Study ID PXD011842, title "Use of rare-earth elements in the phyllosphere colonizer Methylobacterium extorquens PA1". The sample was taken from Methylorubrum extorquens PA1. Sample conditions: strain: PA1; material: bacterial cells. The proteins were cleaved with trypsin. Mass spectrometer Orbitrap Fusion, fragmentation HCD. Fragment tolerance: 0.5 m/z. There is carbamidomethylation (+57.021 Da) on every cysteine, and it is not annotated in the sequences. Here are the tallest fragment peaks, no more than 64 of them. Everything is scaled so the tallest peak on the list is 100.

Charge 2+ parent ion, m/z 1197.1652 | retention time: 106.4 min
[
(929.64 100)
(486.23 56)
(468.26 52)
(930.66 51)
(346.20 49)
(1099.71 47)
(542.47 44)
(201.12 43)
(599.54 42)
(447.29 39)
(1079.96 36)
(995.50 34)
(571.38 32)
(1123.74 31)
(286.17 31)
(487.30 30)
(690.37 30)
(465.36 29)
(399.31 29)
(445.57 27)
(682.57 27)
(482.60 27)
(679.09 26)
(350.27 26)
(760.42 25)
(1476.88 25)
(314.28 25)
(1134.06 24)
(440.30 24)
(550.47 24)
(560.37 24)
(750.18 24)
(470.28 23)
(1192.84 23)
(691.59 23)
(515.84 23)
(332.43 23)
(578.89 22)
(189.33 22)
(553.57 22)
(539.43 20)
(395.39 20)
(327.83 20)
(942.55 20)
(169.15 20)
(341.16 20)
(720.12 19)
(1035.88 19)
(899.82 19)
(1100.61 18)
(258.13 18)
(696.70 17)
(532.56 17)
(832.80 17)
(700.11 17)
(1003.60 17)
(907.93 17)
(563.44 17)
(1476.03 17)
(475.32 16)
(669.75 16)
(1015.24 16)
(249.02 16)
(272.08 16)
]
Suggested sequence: TVIDGIPADVVTLGIPSDIDAIAK [90%]
Modified residues: none
Error: +2.4 ppm
Matched intensity: 29%
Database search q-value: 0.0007
Precursor neutral mass: 2392.316 Da
Residues whose order the peaks leave open: T1-V2, D4-G5, A8-L13, G14-I15, P16-K24
Matched peaks:
[
(929.64 100) (y9)
(486.23 56) (b5)
(468.26 52) (b5-18)
(930.66 51) (y9 isotope)
(346.20 49) (?)
(1099.71 47) (y11)
(542.47 44) (?)
(201.12 43) (b2)
(599.54 42) (b6)
(447.29 39) (?)
(1079.96 36) (?)
(995.50 34) (?)
(571.38 32) (a6)
(1123.74 31) (?)
(286.17 31) (a3)
(487.30 30) (?)
(690.37 30) (?)
(465.36 29) (?)
(399.31 29) (?)
(445.57 27) (?)
(682.57 27) (?)
(482.60 27) (?)
(679.09 26) (?)
(350.27 26) (?)
(760.42 25) (?)
(1476.88 25) (?)
(314.28 25) (b3)
(1134.06 24) (?)
(440.30 24) (?)
(550.47 24) (?)
(560.37 24) (?)
(750.18 24) (?)
(470.28 23) (?)
(1192.84 23) (?)
(691.59 23) (?)
(515.84 23) (?)
(332.43 23) (?)
(578.89 22) (?)
(189.33 22) (?)
(553.57 22) (?)
(539.43 20) (?)
(395.39 20) (?)
(327.83 20) (?)
(942.55 20) (?)
(169.15 20) (?)
(341.16 20) (?)
(720.12 19) (?)
(1035.88 19) (?)
(899.82 19) (?)
(1100.61 18) (y11 isotope)
(258.13 18) (?)
(696.70 17) (b7)
(532.56 17) (?)
(832.80 17) (?)
(700.11 17) (?)
(1003.60 17) (?)
(907.93 17) (?)
(563.44 17) (?)
(1476.03 17) (?)
(475.32 16) (?)
(669.75 16) (?)
(1015.24 16) (?)
(249.02 16) (?)
(272.08 16) (?)
]